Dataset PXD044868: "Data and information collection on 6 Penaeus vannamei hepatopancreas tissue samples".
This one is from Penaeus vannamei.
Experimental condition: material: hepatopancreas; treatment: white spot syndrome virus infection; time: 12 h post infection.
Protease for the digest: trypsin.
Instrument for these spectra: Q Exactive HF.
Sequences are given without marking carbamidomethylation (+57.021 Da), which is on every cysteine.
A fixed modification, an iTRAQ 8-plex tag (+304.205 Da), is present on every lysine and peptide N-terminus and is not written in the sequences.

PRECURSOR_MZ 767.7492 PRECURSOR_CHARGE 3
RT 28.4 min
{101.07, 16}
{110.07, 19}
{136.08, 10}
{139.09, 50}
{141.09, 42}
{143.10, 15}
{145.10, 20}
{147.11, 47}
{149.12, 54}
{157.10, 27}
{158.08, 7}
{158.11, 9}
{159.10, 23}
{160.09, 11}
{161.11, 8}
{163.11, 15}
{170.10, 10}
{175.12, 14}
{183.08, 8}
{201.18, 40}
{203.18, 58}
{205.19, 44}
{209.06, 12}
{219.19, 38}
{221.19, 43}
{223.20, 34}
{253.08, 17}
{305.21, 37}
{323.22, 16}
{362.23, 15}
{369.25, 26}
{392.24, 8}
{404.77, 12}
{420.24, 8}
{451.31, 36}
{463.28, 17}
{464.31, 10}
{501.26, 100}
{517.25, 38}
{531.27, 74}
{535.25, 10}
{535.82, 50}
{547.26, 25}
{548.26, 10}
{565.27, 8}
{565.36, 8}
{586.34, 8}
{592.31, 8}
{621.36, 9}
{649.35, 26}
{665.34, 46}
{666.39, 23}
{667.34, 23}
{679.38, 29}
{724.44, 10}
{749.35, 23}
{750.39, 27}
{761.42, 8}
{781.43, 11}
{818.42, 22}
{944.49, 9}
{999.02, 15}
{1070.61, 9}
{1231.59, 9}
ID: KAFDTGEYDTNK (prob. 0.99)
PTMs: only the fixed ones; Calculated mass: 2300.2417 Da; Precursor error: -6.9 ppm; Intensity explained: 19%; Backbone bonds with an ion: 9 of 11; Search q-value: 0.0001; Source protein: Integrin beta (C7M84_005028, A0A3R7N3K8); Organism: Penaeus vannamei; Observed mass: 2300.226 Da; Specificity: one end was not made by the enzyme; Residues whose order the peaks leave open: F3-D4, G6-E7
Peaks accounted for: 535.82 -> b4²⁺; 305.21 -> whole tag; 451.31 -> y1; 679.38 -> b7²⁺; 369.25 -> b1²⁺; 666.39 -> y3; 818.42 -> b9²⁺; 404.77 -> b2²⁺; 781.43 -> y4; 136.08 -> immonium Y; 1231.59 -> y8; 944.49 -> y5; 586.34 -> b5²⁺; 565.36 -> y2